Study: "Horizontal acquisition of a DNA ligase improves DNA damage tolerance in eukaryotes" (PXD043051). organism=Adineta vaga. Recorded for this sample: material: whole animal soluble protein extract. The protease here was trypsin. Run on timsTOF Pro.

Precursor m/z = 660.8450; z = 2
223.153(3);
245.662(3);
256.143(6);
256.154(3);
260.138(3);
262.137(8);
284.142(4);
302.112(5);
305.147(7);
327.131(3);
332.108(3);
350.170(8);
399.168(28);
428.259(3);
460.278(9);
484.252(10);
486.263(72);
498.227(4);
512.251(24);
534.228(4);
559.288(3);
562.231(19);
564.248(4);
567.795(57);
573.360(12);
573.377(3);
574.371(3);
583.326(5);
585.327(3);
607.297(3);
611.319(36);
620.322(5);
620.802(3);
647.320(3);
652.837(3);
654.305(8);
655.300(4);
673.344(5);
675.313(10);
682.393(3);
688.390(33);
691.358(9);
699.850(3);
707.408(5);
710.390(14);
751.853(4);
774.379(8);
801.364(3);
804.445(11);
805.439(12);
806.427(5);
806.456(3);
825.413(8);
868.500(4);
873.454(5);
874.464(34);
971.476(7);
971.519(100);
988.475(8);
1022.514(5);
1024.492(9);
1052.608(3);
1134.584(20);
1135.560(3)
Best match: SVYPWDIVVDK
Estimated confidence: very strong
Not ruled out: none in contention
Modified residues: none | Calculated monoisotopic mass: 1319.6762 Da | Backbone bonds with an ion: 7 of 10 | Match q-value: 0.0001 | Residues whose order the peaks leave open: S1-V2, D10-K11
Assigned peaks: 256.14 (internal PW-CO) | 262.14 (y2) | 284.14 (internal PW) | 302.11 (internal WD) | 350.17 (b3) | 399.17 (internal PWD) | 460.28 (y4) | 486.26 (y8++) | 512.25 (internal PWDI) | 559.29 (y9-NH3++) | 562.23 (internal YPWD) | 567.80 (y9++) | 573.36 (y5) | 611.32 (internal PWDIV) | 688.39 (y6) | 710.39 (internal PWDIVV) | 874.46 (y7) | 971.52 (y8) | 1134.58 (y9)
Another precursor seems to contribute: SEDALIAWTWK, 2+, precursor 660.33. Ions: 332.11 (b3) | 620.32 (y4) | 691.36 (y5) | 804.45 (y6)